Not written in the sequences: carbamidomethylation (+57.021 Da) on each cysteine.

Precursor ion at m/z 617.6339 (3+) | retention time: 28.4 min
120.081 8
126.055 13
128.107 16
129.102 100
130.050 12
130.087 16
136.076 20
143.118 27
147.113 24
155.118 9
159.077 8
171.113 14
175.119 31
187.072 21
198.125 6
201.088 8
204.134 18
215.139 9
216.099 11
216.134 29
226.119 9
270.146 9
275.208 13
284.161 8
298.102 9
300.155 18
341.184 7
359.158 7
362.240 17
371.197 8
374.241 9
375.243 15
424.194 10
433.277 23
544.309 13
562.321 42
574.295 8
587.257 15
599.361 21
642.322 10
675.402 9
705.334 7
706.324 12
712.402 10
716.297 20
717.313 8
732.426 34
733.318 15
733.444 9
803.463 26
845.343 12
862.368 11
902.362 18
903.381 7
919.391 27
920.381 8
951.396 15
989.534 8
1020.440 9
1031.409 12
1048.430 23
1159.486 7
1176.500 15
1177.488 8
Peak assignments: 129.102 y1-H2O, 562.321 y5, 732.426 y7, 216.134 internal SK, 143.118 internal GI-CO, 919.391 b7, 803.463 y8, 147.113 y1, 1048.430 b8, 433.277 y4, 187.072 internal EG, 716.297 b5-NH3, 136.076 imm Y, 300.155 internal GIE, 902.362 b7-NH3, 362.240 y3, 130.087 y1-NH3, 587.257 b4-NH3, 1176.500 b10, 171.113 internal GI, 275.208 y2, 544.309 y5-H2O, 845.343 b6-NH3, 1031.409 b8-NH3, 862.368 b6, 424.194 b3-NH3, 1020.440 a8, 675.402 y6, 159.077 internal AS, 989.534 y10, 201.088 internal EA, 198.125 internal SK-H2O
Hits:
1. (ac)-QNRYEEGEAGIEASKK [good, 85%]
Matched intensity: 65%
Cleavages seen: 10 of 15
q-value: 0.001
Protein match: Glutamate mutase epsilon subunit (glmE, Q73KI2)
Location: 101-116
Taxon: Treponema denticola
Precursor neutral mass: 1849.880 Da
Stretches of unproven order: Q1-E6

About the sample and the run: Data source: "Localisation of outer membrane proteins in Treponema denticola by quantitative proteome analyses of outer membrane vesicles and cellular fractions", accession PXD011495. The material is from Treponema denticola ATCC 35405. The sample: strain: ATCC 35405. Proteins were cut into peptides with trypsin. Instrument = Q Exactive.